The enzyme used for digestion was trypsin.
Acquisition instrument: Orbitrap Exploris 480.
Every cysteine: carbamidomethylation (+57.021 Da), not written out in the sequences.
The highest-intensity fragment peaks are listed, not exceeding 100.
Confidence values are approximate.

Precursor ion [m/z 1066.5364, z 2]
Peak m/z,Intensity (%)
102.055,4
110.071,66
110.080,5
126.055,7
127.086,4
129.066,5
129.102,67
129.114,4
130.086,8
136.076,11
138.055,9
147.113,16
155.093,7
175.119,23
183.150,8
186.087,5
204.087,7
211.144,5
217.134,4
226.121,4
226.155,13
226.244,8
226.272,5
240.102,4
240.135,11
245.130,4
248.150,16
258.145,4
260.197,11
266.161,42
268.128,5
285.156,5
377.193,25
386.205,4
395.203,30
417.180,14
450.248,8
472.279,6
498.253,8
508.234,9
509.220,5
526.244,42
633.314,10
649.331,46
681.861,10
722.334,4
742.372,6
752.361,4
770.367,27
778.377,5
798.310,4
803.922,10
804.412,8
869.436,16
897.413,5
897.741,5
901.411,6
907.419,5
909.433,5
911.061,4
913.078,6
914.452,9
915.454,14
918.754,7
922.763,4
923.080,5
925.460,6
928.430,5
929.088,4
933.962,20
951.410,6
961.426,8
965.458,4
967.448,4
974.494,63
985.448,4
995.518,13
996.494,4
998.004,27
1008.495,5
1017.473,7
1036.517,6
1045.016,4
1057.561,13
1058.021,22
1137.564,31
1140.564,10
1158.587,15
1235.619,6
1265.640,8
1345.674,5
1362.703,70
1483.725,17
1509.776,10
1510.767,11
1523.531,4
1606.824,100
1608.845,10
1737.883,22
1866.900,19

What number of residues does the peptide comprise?
Number of residues: 17.

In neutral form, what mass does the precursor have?
The calculation (m/z − 1.00728) × 2 returns 2131.058 Da.

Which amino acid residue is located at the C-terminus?
Arginine, i.e. R.

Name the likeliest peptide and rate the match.
HKEMPFPKYPVEPFTER (99%)

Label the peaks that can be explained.
175.119 y1, 649.331 y5, 778.377 y6, 974.494 y8, 1137.564 y9, 1265.640 y10, 1362.703 y11, 681.861 y11^2, 1509.776 y12, 1606.824 y13, 803.922 y13^2, 1737.883 y14, 869.436 y14^2, 1866.900 y15, 933.962 y15^2, 998.004 y16^2, 266.161 b2, 395.203 b3, 526.244 b4, 770.367 b6, 995.518 b8, 498.253 b8^2, 1158.587 b9, 1483.725 b12, 742.372 b12^2, 1345.674 y11-NH3, 248.150 b2-H2O, 377.193 b3-H2O, 508.234 b4-H2O, 509.220 b4-NH3, 752.361 b6-H2O, 1140.564 b9-H2O, 1058.021 precursor-NH3^2, 217.134 int PF-CO, 226.155 int PK, 240.135 int KE-H2O, 245.130 int PF, 258.145 int KE, 102.055 immonium E, 110.071 immonium H, 129.114 immonium R, 136.076 immonium Y, 1510.767 y12+i

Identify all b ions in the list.
b2, b3, b4, b6, b8, b9 and b12.

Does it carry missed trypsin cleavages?
n = 2; after K2 and K8.